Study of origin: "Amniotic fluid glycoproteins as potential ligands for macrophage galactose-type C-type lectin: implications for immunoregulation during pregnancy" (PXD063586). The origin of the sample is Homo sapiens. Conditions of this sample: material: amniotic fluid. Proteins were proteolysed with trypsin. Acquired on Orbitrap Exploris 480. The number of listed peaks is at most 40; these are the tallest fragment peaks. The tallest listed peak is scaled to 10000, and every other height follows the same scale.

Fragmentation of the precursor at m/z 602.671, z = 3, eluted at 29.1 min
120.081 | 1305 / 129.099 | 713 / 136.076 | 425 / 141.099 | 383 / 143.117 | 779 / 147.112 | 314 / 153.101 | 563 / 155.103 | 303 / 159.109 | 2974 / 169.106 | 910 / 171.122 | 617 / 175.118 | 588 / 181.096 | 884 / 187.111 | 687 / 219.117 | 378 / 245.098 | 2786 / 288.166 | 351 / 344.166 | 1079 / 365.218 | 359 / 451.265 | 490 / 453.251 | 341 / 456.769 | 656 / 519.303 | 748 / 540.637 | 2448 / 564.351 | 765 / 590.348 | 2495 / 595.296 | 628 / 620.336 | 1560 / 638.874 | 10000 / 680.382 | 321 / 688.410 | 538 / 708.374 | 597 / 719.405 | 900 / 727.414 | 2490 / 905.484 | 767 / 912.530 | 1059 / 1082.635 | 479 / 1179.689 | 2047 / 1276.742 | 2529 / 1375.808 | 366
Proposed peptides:
- SVPM(ox)VPPGIK(cam)YLYLR (confidence 90%)
Elemental formula: C85H136N20O21S
Calculated mass: 1804.9910 Da
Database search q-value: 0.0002
From protein: Lumican (LUM, P51884)
Taxon: Homo sapiens
Precursor neutral mass: 1804.991 Da
Residues the ladder does not order: S1-V2, P3-M4, G8-I9, Y13-L14
Fragment matches:
120.081 | 1305 none / 129.099 | 713 none / 136.076 | 425 imm(Y) / 141.099 | 383 none / 143.117 | 779 none / 147.112 | 314 none / 153.101 | 563 none / 155.103 | 303 none / 159.109 | 2974 none / 169.106 | 910 none / 171.122 | 617 none / 175.118 | 588 y1 / 181.096 | 884 none / 187.111 | 687 none / 219.117 | 378 none / 245.098 | 2786 internal PM(ox) / 288.166 | 351 none / 344.166 | 1079 internal VPM(ox) / 365.218 | 359 internal PPGI / 451.265 | 490 y3 / 453.251 | 341 none / 456.769 | 656 y6 2+ / 519.303 | 748 none / 540.637 | 2448 y13 3+ / 564.351 | 765 y4 / 590.348 | 2495 y9 2+ / 595.296 | 628 none / 620.336 | 1560 none / 638.874 | 10000 y10 2+ / 680.382 | 321 none / 688.410 | 538 y11 2+ / 708.374 | 597 none / 719.405 | 900 none / 727.414 | 2490 y5 / 905.484 | 767 none / 912.530 | 1059 y6 / 1082.635 | 479 y8 / 1179.689 | 2047 y9 / 1276.742 | 2529 y10 / 1375.808 | 366 y11